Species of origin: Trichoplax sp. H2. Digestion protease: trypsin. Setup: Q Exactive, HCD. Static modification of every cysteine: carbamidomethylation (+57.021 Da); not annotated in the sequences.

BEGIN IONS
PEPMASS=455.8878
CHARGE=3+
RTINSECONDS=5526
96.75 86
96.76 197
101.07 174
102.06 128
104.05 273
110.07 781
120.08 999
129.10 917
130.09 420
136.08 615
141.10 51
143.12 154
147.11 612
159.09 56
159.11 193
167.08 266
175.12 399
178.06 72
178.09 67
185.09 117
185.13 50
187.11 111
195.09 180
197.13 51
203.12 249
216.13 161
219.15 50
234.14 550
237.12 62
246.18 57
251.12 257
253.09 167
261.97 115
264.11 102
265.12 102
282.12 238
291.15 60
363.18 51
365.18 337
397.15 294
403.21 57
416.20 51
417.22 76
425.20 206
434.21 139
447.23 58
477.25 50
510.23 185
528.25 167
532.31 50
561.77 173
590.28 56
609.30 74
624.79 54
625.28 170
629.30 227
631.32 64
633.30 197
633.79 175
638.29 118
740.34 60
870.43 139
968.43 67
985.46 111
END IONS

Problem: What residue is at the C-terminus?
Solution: Lysine, written K.

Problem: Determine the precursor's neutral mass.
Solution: Neutral mass: 1364.642 Da; formula: (m/z − 1.00728) × 3.

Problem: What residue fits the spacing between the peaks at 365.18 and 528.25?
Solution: The gap equals 163.07 and corresponds to tyrosine (Y), which has a residue mass of 163.06.

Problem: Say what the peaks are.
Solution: 101.07 (immonium Q), 104.05 (immonium M), 110.07 (immonium H), 129.10 (y1-H2O), 130.09 (y1-NH3), 136.08 (immonium Y), 147.11 (y1), 159.11 (a2), 187.11 (b2), 195.09 (internal GH), 216.13 (a3), 234.14 (y2), 253.09 (internal HD), 264.11 (internal SGH-H2O), 282.12 (internal SGH), 363.18 (b4-H2O), 365.18 (y3), 397.15 (internal SGHD), 528.25 (y4), 561.77 (y9++), 590.28 (y10++), 609.30 (b6), 624.79 (y11-H2O++), 625.28 (y11-NH3++), 629.30 (y5), 633.79 (y11++), 870.43 (y7), 985.46 (y8)

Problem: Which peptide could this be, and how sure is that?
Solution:
1. VSGHDLQTYMSK (0.99)

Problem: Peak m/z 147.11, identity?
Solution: The signal at m/z 147.11 corresponds to y1, namely the last residue (K), charge 1+.

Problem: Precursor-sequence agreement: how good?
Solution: Calculated m/z: 455.8871; error: +1.6 ppm.

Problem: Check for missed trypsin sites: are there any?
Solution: The peptide contains none.